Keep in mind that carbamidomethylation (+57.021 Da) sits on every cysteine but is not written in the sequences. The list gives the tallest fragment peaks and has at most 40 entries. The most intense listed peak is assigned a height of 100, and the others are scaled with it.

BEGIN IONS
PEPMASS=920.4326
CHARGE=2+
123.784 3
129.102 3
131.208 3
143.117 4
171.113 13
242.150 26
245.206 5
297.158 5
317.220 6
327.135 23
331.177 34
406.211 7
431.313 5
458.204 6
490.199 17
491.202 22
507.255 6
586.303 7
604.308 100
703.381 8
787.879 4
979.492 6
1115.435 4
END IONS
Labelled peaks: y3 406.211, y4 507.255, y5 604.308, y6 703.381, y8 979.492, b2 171.113, b3 242.150, y1-18 129.102, y2-18 331.177, y5-18 586.303, a2 143.117, int PTGW(+15.99) 458.204
Top hit: VAAATGNEM(+15.99)FEVPTGW(+15.99)K
Est. probability: 0.40
Close rivals: something unlisted [0.60]

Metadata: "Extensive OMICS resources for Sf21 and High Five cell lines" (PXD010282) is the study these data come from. The study covers Spodoptera frugiperda and Trichoplusia ni. Sample details: strain: High Five; material: cells; extract: tryptic peptides, high pH reversed-phase prefractionated; method: MaxQuant Andromeda peak list, HCD FTMS. Proteolysis was carried out with trypsin. The peak lists were processed by MaxQuant, which moves fragments of known charge to their 1+ m/z.